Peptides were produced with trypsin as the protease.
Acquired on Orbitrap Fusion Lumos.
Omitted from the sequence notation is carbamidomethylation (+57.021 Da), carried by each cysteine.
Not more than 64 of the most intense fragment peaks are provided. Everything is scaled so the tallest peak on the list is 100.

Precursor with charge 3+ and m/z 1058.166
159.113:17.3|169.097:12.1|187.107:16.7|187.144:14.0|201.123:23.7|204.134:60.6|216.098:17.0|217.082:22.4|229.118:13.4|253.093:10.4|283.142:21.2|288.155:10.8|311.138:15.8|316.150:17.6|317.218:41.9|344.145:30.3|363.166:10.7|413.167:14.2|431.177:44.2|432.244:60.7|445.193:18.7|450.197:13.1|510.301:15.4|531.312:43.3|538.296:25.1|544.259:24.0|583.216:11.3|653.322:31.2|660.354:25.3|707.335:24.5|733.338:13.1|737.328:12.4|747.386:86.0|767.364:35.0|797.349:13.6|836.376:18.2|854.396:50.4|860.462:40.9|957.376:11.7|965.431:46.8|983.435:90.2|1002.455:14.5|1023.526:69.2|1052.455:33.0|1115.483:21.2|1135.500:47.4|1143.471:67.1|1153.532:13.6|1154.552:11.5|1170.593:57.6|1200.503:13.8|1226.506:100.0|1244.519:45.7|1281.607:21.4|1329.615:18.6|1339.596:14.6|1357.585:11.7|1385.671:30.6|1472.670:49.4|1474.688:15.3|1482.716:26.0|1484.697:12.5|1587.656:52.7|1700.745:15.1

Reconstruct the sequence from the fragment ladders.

Precursor m/z = 1058.166, charge = 3+, neutral mass = 3171.476 Da.

The y ions, taken from the C-terminus, build up from water plus a proton (19.018):
y2 204.134: +185.116 = a gap that may be G + K (this step gives no order)
y3 317.218: +113.084 = L/I
y4 432.244: +115.026 = D
y5 531.312: +99.068 = V
y6 660.354: +129.042 = E
y7 747.386: +87.032 = S
y8 860.462: +113.076 = L/I
y9 1023.526: +163.064 = Y
y10 1170.593: +147.067 = F
From the final y ion to the full peptide (MH+): 2001.89 = residues not identified by this step

Take a proton (1.007) as the start and read the b series from the N-terminus:
b2 187.107: +186.100 = a gap that may be S + V (this step gives no order)
b3 288.155: +101.048 = T
b5 538.296: +250.141 = a gap that may be H + L/I (this step gives no order)
b6 653.322: +115.026 = D
b7 767.364: +114.042 = N
b8 854.396: +87.032 = S
b9 983.435: +129.039 = E
b10 1143.471: +160.036 = C(+57.02)
b11 1244.519: +101.048 = T
b12 1357.585: +113.066 = L/I
b14 1587.656: +230.071 = a gap that may be D + D, or E + T (this step gives no order)
b15 1700.745: +113.089 = L/I

Given the precursor mass, the b ion at 1700.745 and the y ion at 1170.593 break bonds that are 302.15 apart: residues not identified by this step

The steps fix <186.100>T<250.141>DNSECTL<230.071>L<302.15>FYLSEVDL<185.116>, where a mass stands for residues that they leave open. L stands for leucine or isoleucine, which have the same mass.

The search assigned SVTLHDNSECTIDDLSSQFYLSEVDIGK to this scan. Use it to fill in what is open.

Gap 186.100 -> SV (186.100)
Gap 250.141 -> LH (250.143)
Gap 230.071 -> DD (230.054)
Gap 302.15 -> SSQ (302.123)
Gap 185.116 -> GK (185.116)
The whole peptide comes to 3171.455 Da, against 3171.476 measured.

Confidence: 90%
Peak annotations: 204.134 = y(2)+, 317.218 = y(3)+, 159.113 = y(3)++, 432.244 = y(4)+, 531.312 = y(5)+, 660.354 = y(6)+, 747.386 = y(7)+, 860.462 = y(8)+, 1023.526 = y(9)+, 1170.593 = y(10)+, 187.107 = b(2)+, 288.155 = b(3)+, 538.296 = b(5)+, 653.322 = b(6)+, 767.364 = b(7)+, 854.396 = b(8)+, 983.435 = b(9)+, 1143.471 = b(10)+, 1244.519 = b(11)+, 1357.585 = b(12)+, 1587.656 = b(14)+, 1700.745 = b(15)+, 169.097 = b(2)-H2O+, 836.376 = b(8)-H2O+, 965.431 = b(9)-H2O+, 1226.506 = b(11)-H2O+, 1339.596 = b(12)-H2O+, 510.301 = a(5)+, 201.123 = internal-VT, 216.098 = internal-SQ, 217.082 = internal-SE, 229.118 = internal-ID, 253.093 = internal-HD, 283.142 = internal-FY-CO, 311.138 = internal-FY, 316.150 = internal-DLS, 344.145 = internal-IDD, 363.166 = internal-SQF, 431.177 = internal-DDLS, 445.193 = internal-TIDD, 450.197 = internal-SSQF